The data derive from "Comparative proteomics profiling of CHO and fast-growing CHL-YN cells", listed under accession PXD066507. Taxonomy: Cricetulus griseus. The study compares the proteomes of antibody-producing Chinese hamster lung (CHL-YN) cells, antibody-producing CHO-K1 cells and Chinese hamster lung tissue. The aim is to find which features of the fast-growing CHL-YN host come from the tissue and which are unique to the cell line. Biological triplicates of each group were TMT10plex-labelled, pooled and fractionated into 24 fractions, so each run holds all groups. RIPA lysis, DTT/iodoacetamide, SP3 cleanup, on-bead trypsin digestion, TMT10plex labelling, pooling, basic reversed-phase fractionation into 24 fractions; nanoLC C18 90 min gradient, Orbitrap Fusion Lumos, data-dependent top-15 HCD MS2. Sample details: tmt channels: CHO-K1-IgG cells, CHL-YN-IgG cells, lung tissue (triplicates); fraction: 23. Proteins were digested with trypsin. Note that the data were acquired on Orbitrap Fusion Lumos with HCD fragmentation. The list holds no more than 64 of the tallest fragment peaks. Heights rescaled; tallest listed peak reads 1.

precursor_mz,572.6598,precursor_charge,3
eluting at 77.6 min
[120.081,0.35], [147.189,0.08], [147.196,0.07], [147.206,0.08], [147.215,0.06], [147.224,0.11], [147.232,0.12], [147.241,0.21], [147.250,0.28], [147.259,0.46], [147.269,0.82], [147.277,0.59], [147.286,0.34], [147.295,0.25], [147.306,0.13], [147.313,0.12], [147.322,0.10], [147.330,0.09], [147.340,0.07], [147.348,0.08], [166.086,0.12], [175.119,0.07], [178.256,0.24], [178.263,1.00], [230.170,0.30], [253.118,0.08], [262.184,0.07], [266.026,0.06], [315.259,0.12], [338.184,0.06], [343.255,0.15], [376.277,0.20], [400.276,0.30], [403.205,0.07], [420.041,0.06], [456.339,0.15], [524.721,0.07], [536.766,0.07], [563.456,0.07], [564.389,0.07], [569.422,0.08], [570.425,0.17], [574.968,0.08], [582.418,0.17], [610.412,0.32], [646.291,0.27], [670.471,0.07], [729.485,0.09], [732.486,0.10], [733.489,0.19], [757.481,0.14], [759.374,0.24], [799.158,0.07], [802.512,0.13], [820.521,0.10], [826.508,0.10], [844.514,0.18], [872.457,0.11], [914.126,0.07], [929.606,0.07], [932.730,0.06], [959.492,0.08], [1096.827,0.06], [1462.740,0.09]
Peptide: [+229.1629]-LGPLFSLLNENNR
Probability correct: 0.99
Modified residues: a TMT 6/10/11-plex tag on the N-terminus; Theoretical neutral mass: 1714.9569 Da; Precursor mass error: +0.4 ppm; Residues the ladder does not order: P3-L4, N9-E10
Assigned peaks: imm(F) 120.081, b4 610.412, intact tag 230.170, b2 400.276, y5 646.291, y6 759.374, b6 844.514, a4 582.418, b1 343.255, b5 757.481, a1 315.259, y7 872.457, b6-H2O 826.508, a5 729.485, y8 959.492, y1 175.119, y3 403.205